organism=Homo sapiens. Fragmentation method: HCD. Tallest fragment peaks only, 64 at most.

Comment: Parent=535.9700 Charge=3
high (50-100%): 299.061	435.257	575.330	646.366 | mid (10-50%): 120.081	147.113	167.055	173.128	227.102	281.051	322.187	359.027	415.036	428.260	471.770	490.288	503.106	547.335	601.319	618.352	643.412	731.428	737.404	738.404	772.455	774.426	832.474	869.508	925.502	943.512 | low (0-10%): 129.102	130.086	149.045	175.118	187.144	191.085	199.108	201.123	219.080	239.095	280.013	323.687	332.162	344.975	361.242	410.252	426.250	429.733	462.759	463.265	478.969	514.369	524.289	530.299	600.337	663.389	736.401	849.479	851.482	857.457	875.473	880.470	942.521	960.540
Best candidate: RLASFAQTLQETLK
Reliability: high
Mods: none
Mass error: -0.3 ppm
Intensity explained: 48%
Protein's organism: Homo sapiens
Neutral mass: 1604.888 Da
Order not fixed by the main ion series: R1-S4, T12-L13
Matched peaks: 575.330 is b5 | 646.366 is b6 | 832.474 is y7 | 618.352 is y5 | 120.081 is Imm-F | 428.260 is b4 | 731.428 is y6 | 547.335 is a5 | 774.426 is b7 | 601.319 is y5-NH3 | 943.512 is y8-NH3 | 490.288 is y4 | 471.770 is y8-H2O 2+ | 147.113 is y1 | 361.242 is y3 | 600.337 is y5-H2O | 129.102 is y1-H2O | 410.252 is b4-H2O | 323.687 is b6 2+ | 875.473 is b8 | 857.457 is b8-H2O | 942.521 is y8-H2O | 960.540 is y8 | 130.086 is y1-NH3 | 530.299 is precursor-NH3 3+